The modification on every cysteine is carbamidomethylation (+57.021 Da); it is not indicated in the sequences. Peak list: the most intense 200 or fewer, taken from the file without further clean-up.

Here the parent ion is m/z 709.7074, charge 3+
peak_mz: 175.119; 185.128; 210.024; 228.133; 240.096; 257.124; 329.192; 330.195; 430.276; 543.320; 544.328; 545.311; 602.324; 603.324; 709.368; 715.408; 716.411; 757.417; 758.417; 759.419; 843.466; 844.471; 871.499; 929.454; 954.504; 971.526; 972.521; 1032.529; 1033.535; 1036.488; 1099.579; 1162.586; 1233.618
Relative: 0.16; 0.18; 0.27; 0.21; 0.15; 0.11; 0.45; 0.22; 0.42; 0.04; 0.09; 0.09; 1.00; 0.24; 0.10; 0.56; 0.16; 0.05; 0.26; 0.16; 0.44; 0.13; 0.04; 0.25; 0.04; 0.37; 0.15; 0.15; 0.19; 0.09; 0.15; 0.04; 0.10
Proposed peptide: VQGAETTLEVQQQLGDGVVR (confidence 99%)
PTMs: none; Molecular formula: C89H151N27O33; Intensity explained: 62%; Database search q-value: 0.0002
Peak annotations: y6 = 602.324, y7 = 715.408, y8 = 843.466, y4 = 430.276, y9 = 971.526, b9 = 929.454, y6 isotope = 603.324, b2 = 228.133, y1 = 175.119, y7 isotope = 716.411, y10 = 1099.579, y9 isotope = 972.521, y8 isotope = 844.471, int QQ = 257.124, y9-NH3 = 954.504

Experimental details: Sample: Pseudomonas putida KT2440. Proteolysis: trypsin. Spectrometer: LTQ Orbitrap XL.